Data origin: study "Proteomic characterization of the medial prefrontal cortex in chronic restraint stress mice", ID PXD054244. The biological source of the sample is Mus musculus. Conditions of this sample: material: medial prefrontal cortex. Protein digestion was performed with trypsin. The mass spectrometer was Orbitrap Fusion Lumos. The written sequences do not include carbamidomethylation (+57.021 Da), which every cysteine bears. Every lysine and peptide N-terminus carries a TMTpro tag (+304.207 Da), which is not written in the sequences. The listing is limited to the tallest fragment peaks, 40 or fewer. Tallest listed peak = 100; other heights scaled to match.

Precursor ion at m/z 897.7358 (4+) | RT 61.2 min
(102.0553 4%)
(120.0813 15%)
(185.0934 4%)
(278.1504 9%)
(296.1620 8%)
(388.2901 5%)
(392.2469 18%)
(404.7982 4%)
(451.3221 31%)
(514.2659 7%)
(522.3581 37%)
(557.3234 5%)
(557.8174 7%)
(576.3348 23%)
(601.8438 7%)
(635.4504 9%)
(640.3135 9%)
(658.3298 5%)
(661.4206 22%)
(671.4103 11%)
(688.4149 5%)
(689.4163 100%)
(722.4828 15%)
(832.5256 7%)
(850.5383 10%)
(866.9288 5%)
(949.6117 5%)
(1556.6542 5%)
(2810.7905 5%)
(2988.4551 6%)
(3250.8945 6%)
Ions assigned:
b4 689.4163
y2 522.3581
y1 451.3221
b3 576.3348
a4 661.4206
b1 392.2469
y4 722.4828
imm(F) 120.0813
b4-H2O 671.4103
y5 850.5383
y3 635.4504
internal PPT-H2O 278.1504
internal PPT 296.1620
internal PPTFA 514.2659
y5-H2O 832.5256
y6 949.6117
imm(E) 102.0553
internal PS 185.0934
Leading candidate: SPSLPPTFAGSLTELEDSFTEQVQSLAK (confidence 0.90)
Formula: C148[13C]14H257N33[15N]4O53
Monoisotopic mass: 3586.8904 Da
Error: +6.6 ppm
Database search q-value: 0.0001
From protein: IQ motif and SEC7 domain-containing protein 3 (Iqsec3, Q3TES0)
Residues: 381-408
Residues whose order the peaks leave open: P2-S3, P5-Q22